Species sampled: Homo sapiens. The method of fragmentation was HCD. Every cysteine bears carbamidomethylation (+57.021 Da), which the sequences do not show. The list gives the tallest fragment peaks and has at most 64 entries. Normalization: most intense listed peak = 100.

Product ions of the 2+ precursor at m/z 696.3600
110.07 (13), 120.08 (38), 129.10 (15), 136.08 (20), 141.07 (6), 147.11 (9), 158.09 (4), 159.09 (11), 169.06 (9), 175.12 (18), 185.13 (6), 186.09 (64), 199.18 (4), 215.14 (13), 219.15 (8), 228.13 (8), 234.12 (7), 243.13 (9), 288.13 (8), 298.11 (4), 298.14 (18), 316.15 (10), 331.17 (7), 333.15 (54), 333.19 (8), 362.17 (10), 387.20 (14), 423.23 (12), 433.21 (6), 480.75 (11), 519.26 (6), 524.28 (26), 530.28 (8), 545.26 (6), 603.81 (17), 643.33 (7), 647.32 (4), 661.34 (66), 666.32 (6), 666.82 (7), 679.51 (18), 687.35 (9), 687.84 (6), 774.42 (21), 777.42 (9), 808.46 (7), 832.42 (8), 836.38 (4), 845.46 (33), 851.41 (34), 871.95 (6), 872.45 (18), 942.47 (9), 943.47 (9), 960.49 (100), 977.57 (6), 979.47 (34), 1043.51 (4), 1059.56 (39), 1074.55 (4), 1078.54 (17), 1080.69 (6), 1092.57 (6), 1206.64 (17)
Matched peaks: y1 at 175.12, y3 at 423.23, y4 at 524.28, y5 at 661.34, y6 at 774.42, y7 at 845.46, y8 at 960.49, y8++ at 480.75, y9 at 1059.56, y9++ at 530.28, y10++ at 603.81, b2 at 186.09, b3 at 333.15, y5-H2O at 643.33, y8-H2O at 942.47, b2-NH3 at 169.06, b8-NH3 at 851.41, a2 at 158.09, parent-H2O++ at 687.35, parent-NH3++ at 687.84, internal AI at 185.13, internal FVD at 362.17, internal FVDA at 433.21, imm H at 110.07, imm F at 120.08, y8-H2O 13C at 943.47
Sequences that fit:
1. ANFVDAIHTFTR	99%
Chemical formula: C63H94N18O18
Theoretical neutral mass: 1390.6993 Da
Cleavages seen: 9 of 11
Source protein: Hepatic triacylglycerol lipase (LIPC, P11150)
Protein positions: 214-225